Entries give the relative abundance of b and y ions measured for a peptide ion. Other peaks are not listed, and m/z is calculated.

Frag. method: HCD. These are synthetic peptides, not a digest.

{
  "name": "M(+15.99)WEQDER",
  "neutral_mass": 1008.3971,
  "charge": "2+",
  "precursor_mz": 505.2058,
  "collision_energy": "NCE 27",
  "Mz": [175.119, 304.162, 334.122, 419.188, 431.688, 463.165, 547.247, 591.223, 676.290, 706.250, 862.369],
  "rel": [8.0, 64.0, 28.0, 15.0, 3.0, 16.0, 42.0, 2.0, 100.0, 8.0, 25.0],
  "assignment": ["y1", "y2", "b2", "y3", "y6++", "b3", "y4", "b4", "y5", "b5", "y6"]
}

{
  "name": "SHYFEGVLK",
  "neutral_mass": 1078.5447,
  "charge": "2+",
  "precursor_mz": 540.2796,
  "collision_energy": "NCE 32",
  "Mz": [147.113, 225.098, 260.197, 359.265, 361.151, 388.162, 416.287, 496.764, 535.230, 545.329, 664.273, 692.398, 721.294, 820.362, 855.461, 933.446],
  "rel": [23.0, 100.0, 20.0, 2.0, 1.0, 25.0, 11.0, 25.0, 3.0, 7.0, 4.0, 24.0, 14.0, 18.0, 63.0, 3.0],
  "assignment": ["y1", "b2", "y2", "y3", "b6++", "b3", "y4", "y8++", "b4", "y5", "b5", "y6", "b6", "b7", "y7", "b8"]
}

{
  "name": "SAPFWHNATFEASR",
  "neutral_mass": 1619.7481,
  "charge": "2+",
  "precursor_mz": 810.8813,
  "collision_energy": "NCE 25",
  "Mz": [175.119, 256.129, 262.151, 333.188, 403.198, 516.747, 589.277, 609.299, 609.786, 683.320, 710.347, 726.336, 731.847, 767.365, 781.384, 840.379, 895.427, 911.416, 1032.486, 1218.565, 1288.575, 1365.633, 1462.686],
  "rel": [1.0, 2.0, 1.0, 2.0, 4.0, 4.0, 3.0, 2.0, 9.0, 1.0, 3.0, 4.0, 100.0, 4.0, 5.0, 2.0, 13.0, 2.0, 20.0, 6.0, 2.0, 3.0, 1.0],
  "assignment": ["y1", "b3", "y2", "y3", "b4", "y9++", "b5", "y5", "y10++", "y11++", "y6", "b6", "y12++", "y13++", "y7", "b7", "y8", "b8", "y9", "y10", "b11", "y11", "y12"]
}

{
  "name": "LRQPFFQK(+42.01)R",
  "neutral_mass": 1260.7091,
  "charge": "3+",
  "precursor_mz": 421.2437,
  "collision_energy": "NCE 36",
  "Mz": [175.119, 199.629, 248.156, 270.192, 345.224, 398.251, 473.283, 495.304, 574.820, 620.352, 642.372, 767.420],
  "rel": [22.0, 7.0, 2.0, 29.0, 19.0, 100.0, 44.0, 1.0, 3.0, 70.0, 15.0, 6.0],
  "assignment": ["y1", "b3++", "b4++", "b2", "y2", "b3", "y3", "b4", "y8++", "y4", "b5", "y5"]
}

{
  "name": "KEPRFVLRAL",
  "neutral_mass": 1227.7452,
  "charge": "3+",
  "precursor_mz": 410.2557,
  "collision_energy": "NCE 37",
  "Mz": [132.102, 203.139, 359.240, 437.785, 472.324, 486.311, 550.832, 571.393, 718.461],
  "rel": [6.0, 4.0, 7.0, 4.0, 14.0, 100.0, 10.0, 10.0, 21.0],
  "assignment": ["y1", "y2", "y3", "y7++", "y4", "y8++", "y9++", "y5", "y6"]
}

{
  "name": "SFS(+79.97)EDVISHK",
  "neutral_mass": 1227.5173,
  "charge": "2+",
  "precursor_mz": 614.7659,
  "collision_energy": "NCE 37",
  "Mz": [147.113, 235.108, 284.172, 371.204, 484.288, 583.356, 698.383, 827.426],
  "rel": [75.0, 44.0, 70.0, 100.0, 52.0, 45.0, 57.0, 25.0],
  "assignment": ["y1", "b2", "y2", "y3", "y4", "y5", "y6", "y7"]
}

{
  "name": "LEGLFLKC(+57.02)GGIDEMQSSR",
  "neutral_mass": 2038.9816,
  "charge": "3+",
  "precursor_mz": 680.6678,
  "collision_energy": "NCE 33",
  "Mz": [175.119, 243.134, 262.151, 300.155, 304.645, 349.183, 413.239, 477.242, 560.308, 608.282, 620.258, 652.339, 684.306, 737.325, 740.848, 814.382, 852.352, 870.924, 899.435, 963.956, 965.436, 1022.457, 1075.560, 1079.479, 1239.509, 1367.604],
  "rel": [19.0, 84.0, 11.0, 90.0, 3.0, 31.0, 5.0, 43.0, 10.0, 55.0, 4.0, 5.0, 70.0, 53.0, 32.0, 41.0, 94.0, 3.0, 60.0, 23.0, 14.0, 18.0, 18.0, 73.0, 100.0, 29.0],
  "assignment": ["y1", "b2", "y2", "b3", "y5++", "y3", "b4", "y4", "b5", "y5", "y11++", "b12++", "y12++", "y6", "y13++", "y14++", "y7", "y15++", "y16++", "y17++", "y8", "y9", "b10", "y10", "y11", "y12"]
}

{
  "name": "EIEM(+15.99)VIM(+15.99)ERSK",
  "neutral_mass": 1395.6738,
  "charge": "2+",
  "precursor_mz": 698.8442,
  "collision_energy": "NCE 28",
  "Mz": [147.113, 234.145, 243.134, 372.177, 390.246, 439.742, 513.260, 519.212, 519.289, 577.781, 618.280, 634.323, 666.324, 731.364, 779.408, 878.476, 1025.512, 1154.554, 1163.543, 1250.576],
  "rel": [6.0, 12.0, 24.0, 17.0, 23.0, 3.0, 32.0, 17.0, 24.0, 100.0, 26.0, 25.0, 90.0, 7.0, 82.0, 45.0, 25.0, 27.0, 4.0, 4.0],
  "assignment": ["y1", "y2", "b2", "b3", "y3", "y7++", "y8++", "b4", "y4", "y9++", "b5", "y10++", "y5", "b6", "y6", "y7", "y8", "y9", "b9", "b10"]
}

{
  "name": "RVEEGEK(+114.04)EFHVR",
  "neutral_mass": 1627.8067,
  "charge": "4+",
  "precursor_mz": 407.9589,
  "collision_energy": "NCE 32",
  "Mz": [175.119, 206.127, 256.177, 274.187, 279.661, 353.517, 385.219, 411.246, 465.251, 514.262, 529.773, 558.315, 571.283, 687.357, 700.326],
  "rel": [38.0, 20.0, 51.0, 49.0, 11.0, 6.0, 100.0, 47.0, 22.0, 28.0, 9.0, 64.0, 24.0, 53.0, 20.0],
  "assignment": ["y1", "y3++", "b2", "y2", "y4++", "y7+++", "b3", "y3", "y6++", "b4", "y7++", "y4", "b5", "y5", "b6"]
}